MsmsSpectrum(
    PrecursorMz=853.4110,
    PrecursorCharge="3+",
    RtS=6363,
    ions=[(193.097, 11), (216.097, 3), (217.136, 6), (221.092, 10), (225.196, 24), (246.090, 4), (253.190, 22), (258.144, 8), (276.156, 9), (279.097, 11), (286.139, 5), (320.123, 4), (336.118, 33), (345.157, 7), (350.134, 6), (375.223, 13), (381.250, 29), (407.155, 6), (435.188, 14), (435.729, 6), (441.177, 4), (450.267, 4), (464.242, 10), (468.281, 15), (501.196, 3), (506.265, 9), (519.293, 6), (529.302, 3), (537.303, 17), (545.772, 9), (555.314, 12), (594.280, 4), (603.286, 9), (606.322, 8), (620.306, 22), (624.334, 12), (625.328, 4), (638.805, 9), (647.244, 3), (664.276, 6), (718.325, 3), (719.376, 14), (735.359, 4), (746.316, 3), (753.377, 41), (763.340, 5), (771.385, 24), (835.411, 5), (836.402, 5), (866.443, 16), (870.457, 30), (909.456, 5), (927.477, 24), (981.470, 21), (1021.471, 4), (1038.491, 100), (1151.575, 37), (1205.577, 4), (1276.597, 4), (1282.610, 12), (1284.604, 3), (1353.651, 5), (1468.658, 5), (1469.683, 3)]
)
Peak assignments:
  193.10 int(GY-CO)
  216.10 int(QS)
  221.09 int(GY)
  225.20 a2
  246.09 int(NM)
  253.19 b2
  258.14 y2-H2O
  276.16 y2
  279.10 int(YD)
  286.14 int(EVG)
  320.12 int(GDF)
  336.12 int(GYD)
  345.16 int(VNM)
  350.13 int(YDA)
  375.22 y3
  381.25 b3
  407.16 int(GYDA)
  435.19 int(VGYD)
  450.27 b4-H2O
  468.28 b4
  506.27 y4
  537.30 b5-H2O
  555.31 b5
  603.29 y5-NH3
  620.31 y5
  624.33 b6-H2O
  719.38 y6
  753.38 b7-H2O
  771.39 b7
  866.44 y7
  870.46 b8
  927.48 b9
  981.47 y8
  1021.47 y9-NH3
  1038.49 y9
  1151.58 y10
  1205.58 b11
  1276.60 b12
  1282.61 y11
  1353.65 y12
First choice: [Delta:H(2)C(2)]-ILQSSSEVGYDAMLGDFVNMVEK
Confidence in the match: 0.90
Other contenders: none in contention
PTMs: an acetaldehyde adduct on the N-terminus
Calculated mass: 2557.2080 Da
Error: +1.2 ppm
Explained intensity: 84%
Bond coverage: 18 of 22
Protein: 60 kDa heat shock protein, mitochondrial (Hspd1, P63038)
Measured neutral mass: 2557.211 Da
Residues whose order the peaks leave open: I1-L2, S6-E7, Y10-D11, E22-K23

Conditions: The sample under study is from Mus musculus. Recorded for this sample: strain: C57BL/6; material: jejunum enterocytes. Protease used: trypsin. Fragmentation technique: HCD.